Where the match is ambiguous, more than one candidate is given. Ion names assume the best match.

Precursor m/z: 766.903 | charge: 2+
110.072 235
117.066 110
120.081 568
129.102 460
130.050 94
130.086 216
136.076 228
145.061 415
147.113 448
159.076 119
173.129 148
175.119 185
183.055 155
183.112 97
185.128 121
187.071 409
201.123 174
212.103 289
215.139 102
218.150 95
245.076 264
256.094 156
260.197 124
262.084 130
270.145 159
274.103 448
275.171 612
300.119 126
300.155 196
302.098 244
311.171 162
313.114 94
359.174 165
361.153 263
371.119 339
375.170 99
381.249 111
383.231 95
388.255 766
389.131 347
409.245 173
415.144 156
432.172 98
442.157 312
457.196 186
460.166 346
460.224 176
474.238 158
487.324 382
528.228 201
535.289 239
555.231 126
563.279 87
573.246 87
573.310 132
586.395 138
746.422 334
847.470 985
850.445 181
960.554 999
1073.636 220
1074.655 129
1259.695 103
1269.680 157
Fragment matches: 147.113 (y1); 218.150 (y2); 275.171 (y3); 388.255 (y4); 487.324 (y5); 586.395 (y6); 746.422 (y7); 847.470 (y8); 960.554 (y9); 1073.636 (y10); 1259.695 (y12); 145.061 (b2); 274.103 (b3); 389.131 (b4); 460.166 (b5); 573.246 (b6); 129.102 (y1-H2O); 130.086 (y1-NH3); 201.123 (y2-NH3); 256.094 (b3-H2O); 371.119 (b4-H2O); 442.157 (b5-H2O); 117.066 (a2); 432.172 (a5); 159.076 (int(GE-CO)); 185.128 (int(AL)); 187.071 (int(GE)); 215.139 (int(LT)); 245.076 (int(ED)); 262.084 (int(TC(cam))); 300.155 (int(DAL)); 302.098 (int(GED)); 359.174 (int(C(cam)VV)); 361.153 (int(TC(cam)V)); 375.170 (int(LTC(cam))); 460.224 (int(TC(cam)VV)); 474.238 (int(LTC(cam)V))
Interpretation: SGEDALLTC(cam)VVLGAK (prob. 99%)
Modifications: carbamidomethylation on C9 | Formula: C65H113N17O23S | Theoretical neutral mass: 1531.7916 Da | Cleavages seen: 13 of 14 | Observed mass: 1531.791 Da | Residues whose order the peaks leave open: S1-G2

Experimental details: Species listed for the study: Spodoptera frugiperda and Trichoplusia ni. Sample details: strain: Sf21; material: cells; extract: tryptic peptides, high pH reversed-phase prefractionated; method: MaxQuant Andromeda peak list, HCD FTMS. The digest was prepared with trypsin. Fragment peaks have been charge-reduced to 1+ wherever their charge could be determined.